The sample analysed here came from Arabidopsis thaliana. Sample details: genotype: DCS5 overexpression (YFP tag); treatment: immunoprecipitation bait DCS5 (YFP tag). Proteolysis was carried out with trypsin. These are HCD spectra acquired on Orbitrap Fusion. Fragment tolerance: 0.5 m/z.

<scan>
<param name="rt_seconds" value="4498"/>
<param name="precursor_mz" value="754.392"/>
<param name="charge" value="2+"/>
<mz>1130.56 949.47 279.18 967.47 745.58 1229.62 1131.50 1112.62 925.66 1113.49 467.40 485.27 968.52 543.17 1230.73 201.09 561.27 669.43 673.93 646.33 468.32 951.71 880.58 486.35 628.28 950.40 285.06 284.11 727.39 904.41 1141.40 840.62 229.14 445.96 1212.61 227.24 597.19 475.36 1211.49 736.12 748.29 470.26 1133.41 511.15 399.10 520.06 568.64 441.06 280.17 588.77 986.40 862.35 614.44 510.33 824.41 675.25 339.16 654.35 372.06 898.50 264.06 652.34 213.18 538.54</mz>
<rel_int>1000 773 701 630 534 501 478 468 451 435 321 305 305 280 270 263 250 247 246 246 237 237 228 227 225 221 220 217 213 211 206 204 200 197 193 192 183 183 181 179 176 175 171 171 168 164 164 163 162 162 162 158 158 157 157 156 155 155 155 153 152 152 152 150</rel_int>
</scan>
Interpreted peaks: 279.18 -> y2+, 628.28 -> y5+, 227.24 -> b2+, 284.11 -> b3+, 485.27 -> b5+, 669.43 -> b7+, 880.58 -> b10+, 967.47 -> b11+, 1130.56 -> b12+, 1229.62 -> b13+, 652.34 -> b7-NH3+, 862.35 -> b10-H2O+, 949.47 -> b11-H2O+, 1112.62 -> b12-H2O+, 1212.61 -> b13-NH3+, 745.58 -> parent-H2O++, 950.40 -> b11-H2O+ isotope, 968.52 -> b11+ isotope, 1131.50 -> b12+ isotope, 1230.73 -> b13+ isotope
Likeliest peptide: ILGSNPSPGGSYVIF [99%]
Chemical formula: C70H106N16O21
Monoisotopic mass: 1506.7718 Da
Matched intensity: 47%
Backbone bonds with an ion: 8 of 14
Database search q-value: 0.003